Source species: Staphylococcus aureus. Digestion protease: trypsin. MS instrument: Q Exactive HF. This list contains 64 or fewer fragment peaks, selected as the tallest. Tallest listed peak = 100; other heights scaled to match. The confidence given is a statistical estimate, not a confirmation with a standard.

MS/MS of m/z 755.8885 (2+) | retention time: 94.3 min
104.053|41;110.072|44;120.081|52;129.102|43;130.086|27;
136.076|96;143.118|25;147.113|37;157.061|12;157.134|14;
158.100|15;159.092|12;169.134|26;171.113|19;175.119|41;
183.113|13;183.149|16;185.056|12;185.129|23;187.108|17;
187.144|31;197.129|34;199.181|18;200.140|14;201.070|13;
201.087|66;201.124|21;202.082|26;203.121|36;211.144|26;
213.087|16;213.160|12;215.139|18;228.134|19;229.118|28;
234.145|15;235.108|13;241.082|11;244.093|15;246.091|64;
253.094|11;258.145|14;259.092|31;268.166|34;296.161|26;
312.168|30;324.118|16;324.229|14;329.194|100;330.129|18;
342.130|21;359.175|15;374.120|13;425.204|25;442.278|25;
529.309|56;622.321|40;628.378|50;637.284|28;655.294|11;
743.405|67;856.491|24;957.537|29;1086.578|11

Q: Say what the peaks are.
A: [(175.119, "y1"), (329.194, "y3"), (442.278, "y4"), (529.309, "y5"), (628.378, "y6"), (743.405, "y7"), (856.491, "y8"), (957.537, "y9"), (1086.578, "y10"), (296.161, "b3"), (425.204, "b4"), (655.294, "b6"), (312.168, "y3-NH3"), (637.284, "b6-H2O"), (197.129, "a2"), (268.166, "a3"), (330.129, "int. AEE")]

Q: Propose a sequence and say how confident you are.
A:
1. (-17.03)-QLAEETIDVSLPGR: 0.99

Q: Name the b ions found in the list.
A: b3, b4 and b6.

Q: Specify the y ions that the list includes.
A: y1, y3, y4, y5, y6, y7, y8, y9 and y10.

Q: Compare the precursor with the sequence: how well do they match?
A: The computed m/z is 755.8910; the error is therefore -3.3 ppm.

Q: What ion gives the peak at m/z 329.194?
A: The peak at m/z 329.194 is the ion y3, which here means the last 3 residues (PGR), charge 1+.